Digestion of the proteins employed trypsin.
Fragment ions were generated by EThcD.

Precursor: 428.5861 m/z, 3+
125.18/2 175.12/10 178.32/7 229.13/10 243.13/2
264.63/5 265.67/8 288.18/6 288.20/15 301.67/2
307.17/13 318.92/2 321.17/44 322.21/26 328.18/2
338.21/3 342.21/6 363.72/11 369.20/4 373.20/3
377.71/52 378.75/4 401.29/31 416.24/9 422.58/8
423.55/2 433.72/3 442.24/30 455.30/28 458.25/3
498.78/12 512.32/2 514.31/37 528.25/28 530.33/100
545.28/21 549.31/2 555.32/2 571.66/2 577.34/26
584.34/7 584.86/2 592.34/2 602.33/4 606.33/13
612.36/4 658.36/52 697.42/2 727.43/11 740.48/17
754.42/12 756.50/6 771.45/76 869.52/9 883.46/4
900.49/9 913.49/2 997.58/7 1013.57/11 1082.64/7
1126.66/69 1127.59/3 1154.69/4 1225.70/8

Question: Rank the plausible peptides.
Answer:
* NRQELLELLR: almost certain

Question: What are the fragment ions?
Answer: 175.12 = y1, 243.13 = internal-EL, 264.63 = b4²⁺, 265.67 = y4²⁺, 288.18 = c2, 288.20 = y2, 321.17 = b5²⁺, 322.21 = y5²⁺, 369.20 = b6-NH3²⁺, 377.71 = b6²⁺, 378.75 = y6²⁺, 401.29 = y3, 416.24 = c3, 422.58 = precursor-H2O³⁺, 433.72 = b7-NH3²⁺, 442.24 = b7²⁺, 498.78 = b8²⁺, 512.32 = y4-H2O, 514.31 = z4, 528.25 = b4, 530.33 = y4, 545.28 = c4, 555.32 = b9²⁺, 577.34 = z9²⁺, 658.36 = c5, 740.48 = z6, 754.42 = b6, 756.50 = y6, 771.45 = c6, 869.52 = z7, 883.46 = b7, 900.49 = c7, 997.58 = z8, 1013.57 = c8, 1126.66 = c9, 1154.69 = z9+H

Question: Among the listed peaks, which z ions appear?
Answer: z4, z6, z7, z8 and z9.

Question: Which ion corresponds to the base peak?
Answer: m/z 530.33 corresponds to y4, i.e. the last 4 residues (ELLR), charge 1+.

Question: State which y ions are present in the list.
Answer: y1, y2, y3, y4, y5 and y6.